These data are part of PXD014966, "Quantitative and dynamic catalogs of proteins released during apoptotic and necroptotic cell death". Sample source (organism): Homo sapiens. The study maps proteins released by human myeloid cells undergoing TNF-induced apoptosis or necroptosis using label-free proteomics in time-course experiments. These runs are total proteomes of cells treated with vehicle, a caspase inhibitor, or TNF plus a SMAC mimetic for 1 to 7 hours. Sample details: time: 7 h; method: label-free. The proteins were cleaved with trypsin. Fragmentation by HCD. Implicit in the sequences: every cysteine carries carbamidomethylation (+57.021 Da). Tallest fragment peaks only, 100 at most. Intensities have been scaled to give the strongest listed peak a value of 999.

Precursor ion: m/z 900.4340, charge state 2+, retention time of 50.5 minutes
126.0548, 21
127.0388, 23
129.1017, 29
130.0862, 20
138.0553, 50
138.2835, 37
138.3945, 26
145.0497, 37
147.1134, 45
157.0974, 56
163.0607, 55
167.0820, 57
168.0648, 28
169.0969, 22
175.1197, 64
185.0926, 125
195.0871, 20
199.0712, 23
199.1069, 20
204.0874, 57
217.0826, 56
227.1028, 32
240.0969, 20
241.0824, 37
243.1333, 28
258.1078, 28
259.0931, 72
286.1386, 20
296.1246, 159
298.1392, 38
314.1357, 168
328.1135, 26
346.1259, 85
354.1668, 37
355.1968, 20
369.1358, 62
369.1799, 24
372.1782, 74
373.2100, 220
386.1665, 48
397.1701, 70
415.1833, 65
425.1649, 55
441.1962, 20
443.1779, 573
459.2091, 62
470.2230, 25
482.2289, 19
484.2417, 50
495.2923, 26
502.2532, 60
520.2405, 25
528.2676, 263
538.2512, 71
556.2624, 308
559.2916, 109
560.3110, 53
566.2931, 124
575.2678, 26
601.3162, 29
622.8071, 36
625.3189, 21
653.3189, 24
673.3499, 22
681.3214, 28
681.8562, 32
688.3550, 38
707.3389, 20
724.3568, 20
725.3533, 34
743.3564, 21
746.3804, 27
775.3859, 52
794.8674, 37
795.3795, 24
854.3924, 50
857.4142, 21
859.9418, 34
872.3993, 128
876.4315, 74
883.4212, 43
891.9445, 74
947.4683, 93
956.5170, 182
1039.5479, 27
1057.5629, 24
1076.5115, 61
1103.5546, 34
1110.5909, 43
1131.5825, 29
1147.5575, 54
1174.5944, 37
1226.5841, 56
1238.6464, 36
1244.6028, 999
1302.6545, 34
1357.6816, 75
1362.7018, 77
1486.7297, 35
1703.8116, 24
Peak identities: 147.1134 y1, 373.2100 y3, 502.2532 y4, 601.3162 y5, 688.3550 y6, 775.3859 y7, 876.4315 y8, 947.4683 y9, 1076.5115 y10, 1147.5575 y11, 1244.6028 y12, 622.8071 y12++, 1357.6816 y13, 1486.7297 y14, 185.0926 b2, 314.1357 b3, 443.1779 b4, 556.2624 b5, 653.3189 b6, 724.3568 b7, 129.1017 y1-H2O, 130.0862 y1-NH3, 355.1968 y3-H2O, 484.2417 y4-H2O, 1226.5841 y12-H2O, 167.0820 b2-H2O, 296.1246 b3-H2O, 425.1649 b4-H2O, 538.2512 b5-H2O, 157.0974 a2, 286.1386 a3, 415.1833 a4, 528.2676 a5, 625.3189 a6, 169.0969 int(PA), 199.0712 int(SE-H2O), 199.1069 int(EP-CO), 217.0826 int(SE), 227.1028 int(EP), 241.0824 int(EE-H2O), 243.1333 int(EL), 259.0931 int(EE), 298.1392 int(PAE), 328.1135 int(SEE-H2O), 346.1259 int(SEE), 354.1668 int(EEL-H2O), 369.1799 int(PAEA), 372.1782 int(EEL), 459.2091 int(SEEL), 470.2230 int(PAEAT)
Match: PSEELPAEATSSVEPEK
Certainty: very high, 99%
Modifications: none | Calculated mass: 1798.8473 Da | Precursor mass error: +3.4 ppm | Intensity explained: 68% | Backbone bonds with an ion: 14 of 16 | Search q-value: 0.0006 | Protein match: SR-related and CTD-associated factor 4 (SCAF4, O95104) | Taxon: Homo sapiens | Residues whose order the peaks leave open: P1-S2, P15-E16